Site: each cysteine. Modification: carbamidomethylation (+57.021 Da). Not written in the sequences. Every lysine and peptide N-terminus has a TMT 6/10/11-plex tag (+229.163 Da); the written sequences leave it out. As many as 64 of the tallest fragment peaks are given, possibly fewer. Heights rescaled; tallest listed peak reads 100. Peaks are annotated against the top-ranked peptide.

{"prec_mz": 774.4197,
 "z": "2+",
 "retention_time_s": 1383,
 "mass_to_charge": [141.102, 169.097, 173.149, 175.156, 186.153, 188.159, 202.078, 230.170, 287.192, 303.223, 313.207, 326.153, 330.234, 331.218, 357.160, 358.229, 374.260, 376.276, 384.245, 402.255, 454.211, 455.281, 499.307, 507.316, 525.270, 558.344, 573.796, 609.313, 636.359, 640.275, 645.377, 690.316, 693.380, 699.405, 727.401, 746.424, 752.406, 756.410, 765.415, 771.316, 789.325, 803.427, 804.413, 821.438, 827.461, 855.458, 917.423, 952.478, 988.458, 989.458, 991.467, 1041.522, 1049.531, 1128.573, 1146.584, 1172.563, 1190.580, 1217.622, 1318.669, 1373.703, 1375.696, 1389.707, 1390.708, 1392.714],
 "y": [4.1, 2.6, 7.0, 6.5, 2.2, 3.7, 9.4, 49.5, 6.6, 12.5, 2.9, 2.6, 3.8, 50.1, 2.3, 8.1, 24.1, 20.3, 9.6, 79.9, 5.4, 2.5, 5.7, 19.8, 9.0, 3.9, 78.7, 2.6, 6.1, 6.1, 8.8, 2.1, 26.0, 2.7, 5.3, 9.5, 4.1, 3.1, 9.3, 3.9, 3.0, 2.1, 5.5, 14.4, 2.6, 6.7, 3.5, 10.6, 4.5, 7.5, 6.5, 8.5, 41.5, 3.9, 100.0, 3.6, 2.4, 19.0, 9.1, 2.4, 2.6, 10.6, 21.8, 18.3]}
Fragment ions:
| m/z | ion |
|---|---|
| 376.276 | y1+ +K |
| 507.316 | y2+ +M |
| 636.359 | y3+ +E |
| 693.380 | y4+ +G |
| 821.438 | y5+ +Q |
| 952.478 | y6+ +M |
| 1049.531 | y7+ +P |
| 525.270 | y7++ |
| 1146.584 | y8+ +P |
| 573.796 | y8++ |
| 1217.622 | y9+ +A |
| 609.313 | y9++ |
| 331.218 | b1+ +T |
| 402.255 | b2+ +A |
| 499.307 | b3+ +P |
| 727.401 | b5+ +PM |
| 855.458 | b6+ +Q |
| 1041.522 | b8+ +GE |
| 1172.563 | b9+ +M |
| 803.427 | y5-H2O+ |
| 804.413 | y5-NH3+ |
| 1128.573 | y8-H2O+ |
| 384.245 | b2-H2O+ |
| 303.223 | a1+ |
| 374.260 | a2+ |
| 699.405 | a5+ |
| 827.461 | a6+ |
| 765.415 | prec-H2O++ |
| 141.102 | internal AP-CO |
| 169.097 | internal AP |
| 326.153 | internal PPM |
| 357.160 | internal PMQ |
| 454.211 | internal PPMQ |
| 640.275 | internal PPMQGE |
| 230.170 | whole tag |
Best match: TAPPMQGEMK
Chance of being right: 0.99
Other candidates: none
Mods: only the fixed ones
Calculated monoisotopic mass: 1546.8253 Da
Precursor error: -0.3 ppm
Matched intensity: 78%
Backbone bonds with an ion: 9 of 9
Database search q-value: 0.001
Source protein: 7,8-dihydroneopterin aldolase (folB, A0AAD0YWQ2)
Residues: 99-108

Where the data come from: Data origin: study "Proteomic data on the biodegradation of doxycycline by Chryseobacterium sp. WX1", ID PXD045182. In terms of species, the sample is from Chryseobacterium sp. P567. Experimental condition: strain: WX1; material: cells; time: 24 h; medium: doxycycline degradation medium. enzyme=trypsin. Instrument: Orbitrap Exploris 480 (fragmentation by HCD).